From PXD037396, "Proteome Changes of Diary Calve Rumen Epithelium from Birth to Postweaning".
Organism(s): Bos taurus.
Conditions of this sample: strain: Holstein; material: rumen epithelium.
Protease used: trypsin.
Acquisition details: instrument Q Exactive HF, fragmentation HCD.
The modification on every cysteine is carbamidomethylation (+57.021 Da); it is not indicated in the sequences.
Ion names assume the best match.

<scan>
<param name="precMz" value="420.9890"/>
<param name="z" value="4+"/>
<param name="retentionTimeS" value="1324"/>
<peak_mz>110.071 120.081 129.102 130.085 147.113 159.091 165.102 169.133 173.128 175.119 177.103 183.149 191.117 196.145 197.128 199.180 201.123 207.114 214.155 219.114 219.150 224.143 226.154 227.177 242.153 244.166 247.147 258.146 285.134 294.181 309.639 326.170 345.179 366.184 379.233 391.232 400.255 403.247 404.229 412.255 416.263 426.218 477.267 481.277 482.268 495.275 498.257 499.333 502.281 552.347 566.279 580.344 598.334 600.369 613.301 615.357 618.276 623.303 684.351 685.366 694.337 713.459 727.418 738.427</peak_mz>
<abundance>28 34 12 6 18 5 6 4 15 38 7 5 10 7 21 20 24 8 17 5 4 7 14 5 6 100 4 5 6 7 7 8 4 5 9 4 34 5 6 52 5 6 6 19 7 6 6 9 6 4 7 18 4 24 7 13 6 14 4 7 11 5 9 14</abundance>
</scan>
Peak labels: imm. H 110.071, imm. F 120.081, y1-18 129.102, y1-17 130.085, y1 147.113, a2 199.180, y2-18 226.154, b2 227.177, y2 244.166, y3 391.232, int(PIHF) 495.275, y6 738.427
Hits:
#1 LLSQHHQVPIHFPK 0.90
Modifications: none
Formula: C79H121N23O18
Precursor error: +0.5 ppm
Share of listed intensity explained: 33%
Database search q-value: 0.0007
Organism: Bos taurus
Observed mass: 1679.927 Da
Order taken from the database: S3-V8, P9-H11